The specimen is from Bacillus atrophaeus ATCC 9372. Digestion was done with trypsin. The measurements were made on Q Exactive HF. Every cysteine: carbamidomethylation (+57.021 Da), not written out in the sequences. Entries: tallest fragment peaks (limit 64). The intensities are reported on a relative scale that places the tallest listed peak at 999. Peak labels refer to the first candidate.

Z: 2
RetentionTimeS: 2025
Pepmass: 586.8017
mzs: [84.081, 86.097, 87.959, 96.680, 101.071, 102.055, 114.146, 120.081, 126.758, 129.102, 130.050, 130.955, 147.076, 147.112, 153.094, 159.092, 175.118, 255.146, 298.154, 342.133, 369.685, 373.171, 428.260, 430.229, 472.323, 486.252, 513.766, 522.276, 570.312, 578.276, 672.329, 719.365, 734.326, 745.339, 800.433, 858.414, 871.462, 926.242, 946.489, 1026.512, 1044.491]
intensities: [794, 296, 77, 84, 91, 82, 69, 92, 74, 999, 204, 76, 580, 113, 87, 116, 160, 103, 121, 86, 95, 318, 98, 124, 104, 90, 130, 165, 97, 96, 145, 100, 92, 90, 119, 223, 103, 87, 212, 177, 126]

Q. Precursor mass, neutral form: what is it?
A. Neutral mass: 1171.589 Da; formula: (m/z − 1.00728) × 2.

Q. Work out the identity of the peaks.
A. 147.076 [y1 +Q], 373.171 [y3 +PE], 745.339 [y6 +KED], 858.414 [y7 +I], 1044.491 [y8 +W], 428.260 [b3 +KWI], 800.433 [b6 +KED], 1026.512 [b8 +PE], 513.766 [b8++], 130.050 [y1-NH3], 298.154 [b2-NH3], 486.252 [int. IKED], 84.081 [immonium K-NH3], 86.097 [immonium L/I], 101.071 [immonium Q], 102.055 [immonium E], 159.092 [immonium W]

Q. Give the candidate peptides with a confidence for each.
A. KWIKEDPEQ
Confidence: 99%

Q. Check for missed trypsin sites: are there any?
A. 2, after K1 and K4.

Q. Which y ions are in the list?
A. y1, y3, y6, y7 and y8.

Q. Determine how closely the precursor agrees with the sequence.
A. Computed m/z 586.8009, giving +1.3 ppm error.